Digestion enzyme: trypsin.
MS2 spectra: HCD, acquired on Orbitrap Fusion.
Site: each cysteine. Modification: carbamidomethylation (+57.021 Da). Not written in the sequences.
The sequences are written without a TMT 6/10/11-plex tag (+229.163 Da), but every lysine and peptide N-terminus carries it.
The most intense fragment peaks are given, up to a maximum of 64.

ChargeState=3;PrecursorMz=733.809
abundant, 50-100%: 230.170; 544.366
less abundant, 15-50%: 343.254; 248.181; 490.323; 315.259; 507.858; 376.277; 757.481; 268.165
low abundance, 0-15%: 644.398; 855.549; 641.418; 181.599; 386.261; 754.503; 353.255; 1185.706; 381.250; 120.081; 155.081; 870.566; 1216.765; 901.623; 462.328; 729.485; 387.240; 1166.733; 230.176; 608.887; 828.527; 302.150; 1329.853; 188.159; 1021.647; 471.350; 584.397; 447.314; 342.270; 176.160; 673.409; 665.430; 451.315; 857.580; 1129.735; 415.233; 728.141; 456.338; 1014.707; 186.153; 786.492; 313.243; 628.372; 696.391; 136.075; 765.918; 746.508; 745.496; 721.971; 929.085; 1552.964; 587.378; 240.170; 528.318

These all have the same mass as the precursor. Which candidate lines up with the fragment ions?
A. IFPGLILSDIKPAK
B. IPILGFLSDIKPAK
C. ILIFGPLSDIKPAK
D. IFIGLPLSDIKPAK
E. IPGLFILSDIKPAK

A
The counts of b and y ions that match are 23 for A, 17 for B, 18 for C, 19 for D and 19 for E.

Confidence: 99%
Fragment matches:
120.081: immonium F
155.081: int. PG
230.170: whole tag
268.165: int. PGL
302.150: int. FPG
315.259: a1
343.254: b1
376.277: y1
381.250: int. PGLI
415.233: int. FPGL
447.314: y2
451.315: y4^2
462.328: a2
471.350: int. IK
490.323: b2
507.858: y5^2
544.366: y3
587.378: b3
608.887: y7^2
644.398: b4
665.430: y8^2
673.409: int. SDIK
721.971: y9^2
729.485: a5
757.481: b5
828.527: b11^2
855.549: y12^2
870.566: b6
901.623: y4
929.085: y13^2
1014.707: y5
1129.735: y6
1185.706: b9
1216.765: y7
1329.853: y8